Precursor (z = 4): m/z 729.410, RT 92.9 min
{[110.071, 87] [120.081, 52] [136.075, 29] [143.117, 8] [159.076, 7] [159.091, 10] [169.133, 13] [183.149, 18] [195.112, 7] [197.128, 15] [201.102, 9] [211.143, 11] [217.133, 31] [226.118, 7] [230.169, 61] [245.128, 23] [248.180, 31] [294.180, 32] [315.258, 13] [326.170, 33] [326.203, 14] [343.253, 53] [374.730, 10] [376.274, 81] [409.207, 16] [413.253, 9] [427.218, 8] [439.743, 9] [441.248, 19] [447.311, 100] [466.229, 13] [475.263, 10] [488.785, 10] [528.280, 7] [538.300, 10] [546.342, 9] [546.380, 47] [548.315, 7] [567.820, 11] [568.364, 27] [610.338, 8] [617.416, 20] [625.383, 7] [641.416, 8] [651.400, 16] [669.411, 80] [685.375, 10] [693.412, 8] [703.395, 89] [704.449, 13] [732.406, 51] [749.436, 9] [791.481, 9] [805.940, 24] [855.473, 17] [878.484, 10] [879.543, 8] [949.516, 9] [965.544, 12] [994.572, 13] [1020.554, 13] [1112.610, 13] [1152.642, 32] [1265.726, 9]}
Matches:
#1 (+229.16)-LPQTPLDTGIPFPPVFSSSSAVAK(+229.16), very strong
Modifications: a TMT 6/10/11-plex tag on the N-terminus and a TMT 6/10/11-plex tag on K24 | Formula: C130[13C]8H218N28[15N]2O38 | Monoisotopic mass: 2913.6257 Da | Protein: Lysine-specific demethylase 3B (Kdm3b, Q6ZPY7) | Residues whose order the peaks leave open: P2-Q3, P5-L6, T8-G9, P11-F12, P13-V15
Annotation:
120.081,imm F
159.076,int. TG
169.133,int. PV-CO
183.149,int. PL-CO
195.112,int. PP
197.128,int. PV
211.143,int. PL
217.133,int. PF-CO
226.118,int. PQ
230.169,whole tag
245.128,int. PF
294.180,int. PPV
315.258,a1
326.170,int. PLD
343.253,b1
376.274,y1
427.218,int. TPLD
441.248,int. FPPV
447.311,y2
528.280,int. PPVFS
538.300,int. PFPPV
546.380,y3
568.364,b3
617.416,y4
641.416,a4
651.400,b4-H2O
669.411,b4
703.395,y12^2
704.449,y5
749.436,b5-NH3
791.481,y6
879.543,b6
965.544,y8
994.572,b7
1112.610,y9
1152.642,b9
1265.726,b10

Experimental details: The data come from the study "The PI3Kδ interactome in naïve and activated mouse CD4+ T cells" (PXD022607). The sample under study is from Mus musculus. Sample conditions: material: CD4+ T cell blasts; extract: streptavidin affinity purification; mixed: p110δ-AviTag vs control pull-down, unstimulated vs TCR-stimulated. The protein sample was treated with trypsin for digestion. Fragment spectra were generated by HCD and measured on Q Exactive Plus.